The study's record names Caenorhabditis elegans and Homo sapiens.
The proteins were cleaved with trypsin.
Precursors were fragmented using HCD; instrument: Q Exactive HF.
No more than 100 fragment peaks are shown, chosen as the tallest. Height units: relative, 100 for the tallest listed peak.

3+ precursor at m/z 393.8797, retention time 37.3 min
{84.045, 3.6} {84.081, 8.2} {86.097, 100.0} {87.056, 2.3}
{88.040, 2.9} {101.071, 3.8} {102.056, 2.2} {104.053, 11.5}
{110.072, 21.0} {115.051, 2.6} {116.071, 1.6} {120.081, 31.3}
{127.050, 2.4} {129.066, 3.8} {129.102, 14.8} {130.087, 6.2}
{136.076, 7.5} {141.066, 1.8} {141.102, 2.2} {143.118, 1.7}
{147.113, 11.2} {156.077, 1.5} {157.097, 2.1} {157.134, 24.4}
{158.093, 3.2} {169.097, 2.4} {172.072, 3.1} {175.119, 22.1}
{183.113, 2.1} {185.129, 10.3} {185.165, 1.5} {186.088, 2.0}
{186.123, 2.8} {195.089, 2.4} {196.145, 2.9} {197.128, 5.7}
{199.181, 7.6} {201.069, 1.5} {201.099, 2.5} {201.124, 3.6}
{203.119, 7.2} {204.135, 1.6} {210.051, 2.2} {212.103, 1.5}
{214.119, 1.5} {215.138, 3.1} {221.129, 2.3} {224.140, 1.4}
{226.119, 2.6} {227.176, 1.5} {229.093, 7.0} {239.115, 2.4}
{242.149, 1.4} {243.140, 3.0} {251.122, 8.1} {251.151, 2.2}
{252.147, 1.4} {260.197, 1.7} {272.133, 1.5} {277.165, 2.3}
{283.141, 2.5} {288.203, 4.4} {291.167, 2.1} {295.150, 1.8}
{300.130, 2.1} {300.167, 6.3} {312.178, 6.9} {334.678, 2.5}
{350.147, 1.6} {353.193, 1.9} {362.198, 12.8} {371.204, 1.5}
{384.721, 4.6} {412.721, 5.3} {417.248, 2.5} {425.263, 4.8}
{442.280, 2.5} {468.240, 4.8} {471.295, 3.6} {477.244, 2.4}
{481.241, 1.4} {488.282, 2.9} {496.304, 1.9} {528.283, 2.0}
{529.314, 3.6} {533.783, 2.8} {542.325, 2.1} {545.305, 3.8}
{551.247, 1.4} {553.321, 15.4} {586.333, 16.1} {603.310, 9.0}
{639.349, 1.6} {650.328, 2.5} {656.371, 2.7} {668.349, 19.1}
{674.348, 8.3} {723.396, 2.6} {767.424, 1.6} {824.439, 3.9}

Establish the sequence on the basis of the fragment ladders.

Precursor at m/z 393.8797 and 3+, hence neutral mass 1178.617 Da.

y series, read from the C-terminus, starting from water plus a proton (19.018):
y1 175.119: +156.101 = R
y2 312.178: +137.059 = H
y3 425.263: +113.085 = L/I
y4 496.304: +71.041 = A
y5 553.321: +57.017 = G
y6 668.349: +115.028 = D
y7 767.424: +99.075 = V
y8 824.439: +57.015 = G
Spacing between the final y ion and MH+: 355.19 = residues not identified by this step

b series from the N-terminal end, starting value H+ (1.007):
b2 185.129: +184.122 = a gap that may be A + L/I (this step gives no order)
b3 242.149: +57.020 = G

Given the precursor mass, the b ion at 242.149 and the y ion at 824.439 break bonds that are 114.04 apart: a mass that would fit N, or G + G

Partial sequence: <gap 184.122>G<gap 114.04>GVDGALHR. Read L as L or I.

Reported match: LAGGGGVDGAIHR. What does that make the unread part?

LA weighs 184.121, for the gap of 184.122.
GG weighs 114.043, for the gap of 114.04.
Whole peptide: calculated 1178.616 Da, measured 1178.617.

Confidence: 0.99
Peak annotations:
86.097	imm(L/I)
87.056	internal GG-CO
88.040	imm(D)
101.071	internal AG-CO
110.072	imm(H)
115.051	internal GG
129.066	internal AG
129.102	internal GV-CO
157.097	internal GV
157.134	a2
158.093	y1-NH3
172.072	internal GGG
175.119	y1
185.129	b2
186.088	internal AGG
214.119	internal GGV
224.140	b3-H2O
229.093	internal GGGG
242.149	b3
251.151	internal IH
277.165	y5^2+
295.150	y2-NH3
312.178	y2
334.678	y6^2+
412.721	y8^2+
425.263	y3
496.304	y4
553.321	y5
668.349	y6
767.424	y7
824.439	y8
Likely also present: IIETHGSGPLR/3 at m/z 393.89, with b2 227.176, y2 288.203, y4 442.280, y5 529.314, y6 586.333, y7 723.396